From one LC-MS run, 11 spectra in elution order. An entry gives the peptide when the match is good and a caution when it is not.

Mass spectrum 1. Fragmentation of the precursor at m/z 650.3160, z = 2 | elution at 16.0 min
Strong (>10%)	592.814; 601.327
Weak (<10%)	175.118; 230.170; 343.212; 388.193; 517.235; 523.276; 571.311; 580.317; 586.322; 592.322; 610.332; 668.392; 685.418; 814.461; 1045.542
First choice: [TMT6plex]-LRADES[Phospho]GSR - 55%; else [TMT6plex]-LRADESGS[Phospho]R - 30%
The peaks do not settle the modification site.
Marked peaks, assuming the first: 175.118: y_1 | 230.170: whole tag | 343.212: b_4^2 | 388.193: y_4-H3PO4 | 517.235: y_5-H3PO4 | 601.327: precursor-H3PO4^2 | 668.392: b_4-NH3 | 685.418: b_4 | 814.461: b_5

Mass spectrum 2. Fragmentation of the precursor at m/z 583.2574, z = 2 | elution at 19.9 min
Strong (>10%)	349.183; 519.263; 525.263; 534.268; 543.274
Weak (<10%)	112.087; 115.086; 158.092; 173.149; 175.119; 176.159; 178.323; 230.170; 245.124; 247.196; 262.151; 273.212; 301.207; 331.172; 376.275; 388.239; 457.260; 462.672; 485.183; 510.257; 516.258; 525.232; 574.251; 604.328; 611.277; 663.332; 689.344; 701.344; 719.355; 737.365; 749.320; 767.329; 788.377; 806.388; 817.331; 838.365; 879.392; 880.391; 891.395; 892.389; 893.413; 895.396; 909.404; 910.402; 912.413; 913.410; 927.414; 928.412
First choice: [TMT6plex]-ASS[Phospho]FDSSR - 98%
Modifications: a TMT 6/10/11-plex tag on the N-terminus and phosphorylation on S3; Share of listed intensity explained: 55%
Marked peaks: 112.087: immonium R-NH3 | 158.092: y_1-NH3 | 175.119: y_1 | 230.170: whole tag | 245.124: y_2-NH3 | 262.151: y_2 | 273.212: a_1 | 301.207: b_1 | 331.172: y_3-H2O | 349.183: y_3 | 388.239: b_2 | 457.260: b_3-H3PO4 | 534.268: precursor-H3PO4^2 | 574.251: precursor-H2O^2 | 604.328: b_4-H3PO4 | 611.277: y_5 | 719.355: b_5-H3PO4 | 767.329: y_7-H3PO4 | 806.388: b_6-H3PO4 | 817.331: b_5 | 893.413: b_7-H3PO4

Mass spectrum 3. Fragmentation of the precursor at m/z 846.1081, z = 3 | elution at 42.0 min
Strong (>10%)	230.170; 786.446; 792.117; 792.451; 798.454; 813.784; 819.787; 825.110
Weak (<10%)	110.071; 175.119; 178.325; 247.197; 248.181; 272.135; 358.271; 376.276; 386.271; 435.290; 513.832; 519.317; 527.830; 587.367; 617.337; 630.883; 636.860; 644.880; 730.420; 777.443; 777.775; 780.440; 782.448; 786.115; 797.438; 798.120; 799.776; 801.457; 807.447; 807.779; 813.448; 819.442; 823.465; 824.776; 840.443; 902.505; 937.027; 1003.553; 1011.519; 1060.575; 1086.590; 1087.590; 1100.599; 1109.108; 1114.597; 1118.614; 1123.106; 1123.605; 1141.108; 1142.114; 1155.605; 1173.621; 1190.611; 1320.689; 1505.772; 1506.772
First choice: [TMT6plex]-RK[TMT6plex]GS[Phospho]GQFSM[Oxidation]TTALNTLNR - 90%
Modifications: a TMT 6/10/11-plex tag on the N-terminus, a TMT 6/10/11-plex tag on K2, phosphorylation on S4 and oxidation on M9; Share of listed intensity explained: 20%
Marked peaks: 175.119: y_1 | 230.170: whole tag | 272.135: y_2-NH3 | 386.271: b_1 | 435.290: b_4-H3PO4^2 | 527.830: b_6-H3PO4^2 | 617.337: y_5 | 644.880: b_8-H3PO4^2 | 730.420: y_6 | 801.457: y_7 | 813.448: precursor-H3PO4^3 | 819.442: b_11-H3PO4^2 | 824.776: precursor-CH4SO^3 | 902.505: y_8 | 1003.553: y_9 | 1086.590: y_10-CH4SO | 1087.590: y_10-CH4SO iso1 | 1173.621: y_11-CH4SO | 1320.689: y_12-CH4SO | 1505.772: y_14-CH4SO | 1506.772: y_14-CH4SO iso1

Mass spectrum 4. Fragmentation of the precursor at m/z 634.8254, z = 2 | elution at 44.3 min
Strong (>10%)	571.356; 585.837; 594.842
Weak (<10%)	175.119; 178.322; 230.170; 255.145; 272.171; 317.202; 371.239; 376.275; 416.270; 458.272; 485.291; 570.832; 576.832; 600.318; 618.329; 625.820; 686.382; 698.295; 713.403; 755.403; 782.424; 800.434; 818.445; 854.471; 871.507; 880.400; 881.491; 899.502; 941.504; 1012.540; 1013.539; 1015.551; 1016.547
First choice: [TMT6plex]-SVS[Phospho]DLSVPR - 99%
Modifications: a TMT 6/10/11-plex tag on the N-terminus and phosphorylation on S3; Share of listed intensity explained: 72%
Marked peaks: 175.119: y_1 | 230.170: whole tag | 255.145: y_2-NH3 | 272.171: y_2 | 317.202: b_1 | 371.239: y_3 | 416.270: b_2 | 458.272: y_4 | 485.291: b_3-H3PO4 | 571.356: y_5 | 585.837: precursor-H3PO4^2 | 600.318: b_4-H3PO4 | 625.820: precursor-H2O^2 | 686.382: y_6 | 698.295: b_4 | 713.403: b_5-H3PO4 | 755.403: y_7-H3PO4 | 800.434: b_6-H3PO4 | 854.471: y_8-H3PO4 | 880.400: b_6-H2O | 899.502: b_7-H3PO4

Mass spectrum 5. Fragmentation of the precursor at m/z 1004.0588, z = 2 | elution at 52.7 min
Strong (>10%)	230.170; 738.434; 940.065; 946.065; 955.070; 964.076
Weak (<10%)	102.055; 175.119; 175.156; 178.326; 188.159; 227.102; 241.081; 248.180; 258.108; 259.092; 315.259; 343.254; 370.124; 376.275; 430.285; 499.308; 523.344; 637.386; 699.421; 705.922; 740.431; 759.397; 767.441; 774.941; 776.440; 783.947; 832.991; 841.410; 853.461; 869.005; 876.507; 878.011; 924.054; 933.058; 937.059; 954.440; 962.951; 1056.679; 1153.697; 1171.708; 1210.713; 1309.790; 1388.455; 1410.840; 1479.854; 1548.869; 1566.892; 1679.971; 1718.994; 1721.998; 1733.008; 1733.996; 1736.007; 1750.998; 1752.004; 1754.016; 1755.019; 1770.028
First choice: [TMT6plex]-LSS[Phospho]TVK[TMT6plex]DTNFK[TMT6plex] - 98%
Modifications: a TMT 6/10/11-plex tag on the N-terminus, phosphorylation on S3, a TMT 6/10/11-plex tag on K6 and a TMT 6/10/11-plex tag on K11; Share of listed intensity explained: 51%
Marked peaks: 230.170: whole tag | 315.259: a_1 | 343.254: b_1 | 376.275: y_1 | 430.285: b_2 | 499.308: b_3-H3PO4 | 523.344: y_2 | 637.386: y_3 | 699.421: b_5-H3PO4 | 705.922: y_8^2 | 738.434: y_4 | 740.431: y_9-H3PO4^2 | 767.441: b_10-H3PO4^2 | 783.947: y_10-H3PO4^2 | 853.461: y_5 | 955.070: precursor-H3PO4^2 | 1056.679: b_6-H3PO4 | 1171.708: b_7-H3PO4 | 1210.713: y_6 | 1309.790: y_7 | 1410.840: y_8 | 1479.854: y_9-H3PO4 | 1566.892: y_10-H3PO4

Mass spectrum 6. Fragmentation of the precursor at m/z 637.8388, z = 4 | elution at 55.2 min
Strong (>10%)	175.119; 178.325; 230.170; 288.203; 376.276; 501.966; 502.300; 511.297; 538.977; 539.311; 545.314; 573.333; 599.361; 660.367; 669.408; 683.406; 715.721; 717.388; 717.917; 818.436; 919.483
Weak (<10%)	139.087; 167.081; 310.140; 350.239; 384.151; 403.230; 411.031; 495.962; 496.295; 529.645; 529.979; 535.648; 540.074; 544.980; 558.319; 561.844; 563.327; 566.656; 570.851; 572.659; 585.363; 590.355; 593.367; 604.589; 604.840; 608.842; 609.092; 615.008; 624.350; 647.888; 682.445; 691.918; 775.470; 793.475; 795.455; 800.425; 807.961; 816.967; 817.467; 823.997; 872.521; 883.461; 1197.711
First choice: [TMT6plex]-TVIRLPSGSGPAS[Phospho]PTTGSAVDIR - 99%
Modifications: a TMT 6/10/11-plex tag on the N-terminus and phosphorylation on S13; Share of listed intensity explained: 57%
Marked peaks: 175.119: y_1 | 230.170: whole tag | 288.203: y_2 | 350.239: b_4^2 | 403.230: y_3 | 502.300: y_4 | 561.844: b_9-H2O^2 | 570.851: b_9^2 | 573.333: y_5 | 590.355: b_10-H2O^2 | 599.361: b_10^2 | 647.888: b_11^2 | 660.367: y_6 | 682.445: b_4-NH3 | 683.406: b_12^2 | 717.388: y_7 | 717.917: b_13-H3PO4^2 | 800.425: y_8-H2O | 816.967: b_15-H3PO4^2 | 817.467: b_15-H3PO4^2 iso1 | 818.436: y_8 | 919.483: y_9 | 1197.711: b_10

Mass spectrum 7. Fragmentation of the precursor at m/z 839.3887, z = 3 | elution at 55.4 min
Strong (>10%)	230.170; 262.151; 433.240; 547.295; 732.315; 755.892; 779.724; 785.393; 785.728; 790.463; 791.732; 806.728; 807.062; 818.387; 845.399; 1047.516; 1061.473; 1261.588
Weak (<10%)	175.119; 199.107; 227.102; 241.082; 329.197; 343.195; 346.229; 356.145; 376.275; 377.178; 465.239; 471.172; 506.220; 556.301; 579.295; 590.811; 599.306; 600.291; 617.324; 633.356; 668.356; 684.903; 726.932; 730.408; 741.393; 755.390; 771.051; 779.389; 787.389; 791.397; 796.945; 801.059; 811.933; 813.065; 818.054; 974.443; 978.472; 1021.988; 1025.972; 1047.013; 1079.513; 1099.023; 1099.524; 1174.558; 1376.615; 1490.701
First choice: [TMT6plex]-M[Oxidation]S[Phospho]REPTLDSISELPEEDSR - 50%; else [TMT6plex]-M[Oxidation]SREPT[Phospho]LDSISELPEEDSR - 45%
The peaks do not settle the modification site.
Marked peaks, assuming the first: 175.119: y_1 | 230.170: whole tag | 262.151: y_2 | 356.145: int(PEE) | 377.178: y_3 | 465.239: b_6-H3PO4^2 | 471.172: int(PEED) | 506.220: y_4 | 579.295: b_8-H3PO4^2 | 732.315: y_6 | 787.389: b_12-H3PO4^2 | 806.728: precursor-H3PO4^3 | 818.054: precursor-CH4SO^3 | 845.399: y_7 | 974.443: y_8 | 1061.473: y_9 | 1174.558: y_10 | 1261.588: y_11 | 1376.615: y_12

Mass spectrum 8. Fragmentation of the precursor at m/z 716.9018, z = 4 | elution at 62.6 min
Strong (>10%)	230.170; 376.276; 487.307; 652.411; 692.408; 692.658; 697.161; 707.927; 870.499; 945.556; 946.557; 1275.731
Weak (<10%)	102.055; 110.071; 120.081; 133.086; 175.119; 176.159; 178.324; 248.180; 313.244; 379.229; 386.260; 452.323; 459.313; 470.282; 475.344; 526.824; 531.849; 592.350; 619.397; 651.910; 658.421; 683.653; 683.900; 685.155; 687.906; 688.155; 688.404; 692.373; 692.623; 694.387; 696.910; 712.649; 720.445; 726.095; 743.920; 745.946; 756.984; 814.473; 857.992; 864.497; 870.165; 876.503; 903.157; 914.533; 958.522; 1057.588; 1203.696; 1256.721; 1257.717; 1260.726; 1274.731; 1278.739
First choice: [TMT6plex]-GNVTRLS[Phospho]ISHGLEELK[TMT6plex]SEK[TMT6plex] - 85%; else other - 15%
Modifications: a TMT 6/10/11-plex tag on the N-terminus, phosphorylation on S7, a TMT 6/10/11-plex tag on K16 and a TMT 6/10/11-plex tag on K19; Share of listed intensity explained: 47%
Marked peaks: 102.055: immonium E | 110.071: immonium H | 230.170: whole tag | 376.276: y_1 | 379.229: b_5^2 | 470.282: b_7-H3PO4^2 | 487.307: y_2-H2O | 526.824: b_8-H3PO4^2 | 531.849: y_5^2 | 592.350: y_3 | 692.408: precursor-H3PO4^4 | 692.658: precursor-H3PO4^4 iso1 | 712.649: precursor-NH3^4 | 745.946: y_9^2 | 814.473: y_10^2 | 857.992: y_11^2 | 914.533: y_12^2

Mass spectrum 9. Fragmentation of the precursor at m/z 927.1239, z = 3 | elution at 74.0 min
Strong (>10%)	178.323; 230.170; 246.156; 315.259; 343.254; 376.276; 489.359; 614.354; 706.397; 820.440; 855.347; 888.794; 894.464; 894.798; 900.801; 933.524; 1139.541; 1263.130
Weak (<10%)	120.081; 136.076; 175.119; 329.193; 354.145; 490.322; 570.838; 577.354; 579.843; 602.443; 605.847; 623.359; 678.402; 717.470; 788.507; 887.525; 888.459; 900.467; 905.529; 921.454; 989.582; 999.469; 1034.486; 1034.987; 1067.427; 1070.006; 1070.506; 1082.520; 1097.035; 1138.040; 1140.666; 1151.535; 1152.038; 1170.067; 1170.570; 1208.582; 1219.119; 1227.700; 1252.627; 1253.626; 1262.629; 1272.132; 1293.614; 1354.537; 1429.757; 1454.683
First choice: [TMT6plex]-IFSENIC[Methylthio]GLSDSPGVSK[TMT6plex]NT[Phospho]AR - 65%; else [TMT6plex]-IFSENIC[Methylthio]GLSDS[Phospho]PGVSK[TMT6plex]NTAR - 20%; else [TMT6plex]-IFSENIC[Methylthio]GLSDSPGVS[Phospho]K[TMT6plex]NTAR - 10%
The peaks do not settle the modification site.
Marked peaks, assuming the first: 120.081: immonium F | 175.119: y_1 | 230.170: whole tag | 246.156: y_2 | 315.259: a_1 | 329.193: y_3-H3PO4 | 343.254: b_1 | 490.322: b_2 | 570.838: y_9-H3PO4^2 | 577.354: b_3 | 614.354: y_10-H3PO4^2 | 678.402: a_4 | 706.397: b_4 | 820.440: b_5 | 887.525: y_6-H3PO4 | 894.464: precursor-H3PO4^3 | 905.529: a_6 | 921.454: precursor-NH3^3 | 933.524: b_6 | 1082.520: b_7 | 1139.541: b_8 | 1140.666: y_9-H3PO4 | 1170.067: y_20-H3PO4^2 | 1170.570: y_20-H3PO4^2 iso1 | 1227.700: y_10-H3PO4 | 1252.627: b_9 | 1253.626: b_9 iso1 | 1429.757: y_12-H3PO4 | 1454.683: b_11

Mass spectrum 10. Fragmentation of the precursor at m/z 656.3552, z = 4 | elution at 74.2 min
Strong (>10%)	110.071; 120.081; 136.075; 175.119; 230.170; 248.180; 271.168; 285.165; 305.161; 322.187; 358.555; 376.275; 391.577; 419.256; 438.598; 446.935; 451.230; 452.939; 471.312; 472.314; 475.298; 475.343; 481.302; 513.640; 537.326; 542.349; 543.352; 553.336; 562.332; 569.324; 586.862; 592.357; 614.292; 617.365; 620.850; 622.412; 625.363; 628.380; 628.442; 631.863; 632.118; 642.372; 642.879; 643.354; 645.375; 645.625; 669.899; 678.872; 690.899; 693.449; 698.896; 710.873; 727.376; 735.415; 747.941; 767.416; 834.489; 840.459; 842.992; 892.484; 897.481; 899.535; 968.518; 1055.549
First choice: [TMT6plex]-TTHFK[TMT6plex]VT[Phospho]TISAGLIYEFR - 90%; else [TMT6plex]-TTHFK[TMT6plex]VTT[Phospho]ISAGLIYEFR - 10%
The peaks do not settle the modification site.
Modifications: a TMT 6/10/11-plex tag on the N-terminus, a TMT 6/10/11-plex tag on K5 and phosphorylation on T7; Share of listed intensity explained: 47%
Marked peaks, assuming the first: 110.071: immonium H | 120.081: immonium F | 136.075: immonium Y | 175.119: y_1 | 230.170: whole tag | 285.165: b_3^2 | 305.161: y_2-NH3 | 322.187: y_2 | 358.555: b_5^3 | 391.577: b_6^3 | 451.230: y_3 | 537.326: b_5^2 | 569.324: b_3 | 586.862: b_6^2 | 614.292: y_4 | 628.380: b_7-H3PO4^2 | 631.863: precursor-H3PO4^4 | 632.118: precursor-H3PO4^4 iso1 | 727.376: y_5 | 840.459: y_6 | 842.992: b_12-H3PO4^2 | 897.481: y_7 | 899.535: b_13-H3PO4^2 | 968.518: y_8 | 1055.549: y_9

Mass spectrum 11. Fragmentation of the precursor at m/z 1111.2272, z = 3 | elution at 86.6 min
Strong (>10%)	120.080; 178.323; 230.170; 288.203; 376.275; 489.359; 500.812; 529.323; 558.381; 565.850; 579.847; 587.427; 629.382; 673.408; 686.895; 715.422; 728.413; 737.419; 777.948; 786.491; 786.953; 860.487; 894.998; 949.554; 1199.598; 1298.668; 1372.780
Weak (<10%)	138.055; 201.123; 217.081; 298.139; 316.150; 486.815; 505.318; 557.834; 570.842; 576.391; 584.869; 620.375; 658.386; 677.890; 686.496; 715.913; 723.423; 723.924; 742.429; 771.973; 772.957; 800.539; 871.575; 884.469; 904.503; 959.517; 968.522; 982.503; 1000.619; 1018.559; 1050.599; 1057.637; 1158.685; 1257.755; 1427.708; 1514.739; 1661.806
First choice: [TMT6plex]-K[TMT6plex]VNAEGTVDTVFSEVC[Methylthio]TYLDS[Phospho]LK[TMT6plex] - 99%
Modifications: a TMT 6/10/11-plex tag on the N-terminus, a TMT 6/10/11-plex tag on K1, methylthio (MMTS) blocking on C16, phosphorylation on S21 and a TMT 6/10/11-plex tag on K23; Share of listed intensity explained: 82%
Marked peaks: 120.080: immonium F | 201.123: int(TV) | 217.081: int(DT) | 230.170: whole tag | 298.139: int(TVD-H2O) | 316.150: int(TVD) | 376.275: y_1 | 489.359: y_2 | 500.812: b_5^2 | 529.323: b_6^2 | 558.381: y_3-H3PO4 | 570.842: b_7-H2O^2 | 579.847: b_7^2 | 587.427: b_1 | 620.375: b_8-H2O^2 | 629.382: b_8^2 | 673.408: y_4-H3PO4 | 677.890: b_9-H2O^2 | 686.496: b_2 | 686.895: b_9^2 | 728.413: b_10-H2O^2 | 737.419: b_10^2 | 777.948: b_11-H2O^2 | 786.491: y_5-H3PO4 | 786.953: b_11^2 | 800.539: b_3 | 860.487: b_12^2 | 871.575: b_4 | 884.469: y_5 | 894.998: b_13-H2O^2 | 949.554: y_6-H3PO4 | 959.517: b_14-H2O^2 | 968.522: b_14^2 | 1000.619: b_5 | 1050.599: y_7-H3PO4 | 1057.637: b_6 | 1158.685: b_7 | 1199.598: y_8-H3PO4 | 1257.755: b_8 | 1298.668: y_9-H3PO4 | 1372.780: b_9 | 1427.708: y_10-H3PO4 | 1514.739: y_11-H3PO4 | 1661.806: y_12-H3PO4

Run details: The sample analysed here came from Mus musculus. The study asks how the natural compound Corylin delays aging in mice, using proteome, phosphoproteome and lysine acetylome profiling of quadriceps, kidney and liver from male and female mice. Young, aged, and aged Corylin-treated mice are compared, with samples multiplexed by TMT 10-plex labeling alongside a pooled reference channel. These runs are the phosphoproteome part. Conditions of this sample: strain: C57BL/6J; material: quadriceps muscle; extract: TiO2 phosphopeptide enrichment (acetyl-lysine flow-through); sex: female; mixed groups: young, aged, aged + Corylin, pooled reference. Proteins were cut into peptides with trypsin. Source instrument: Orbitrap Fusion Lumos.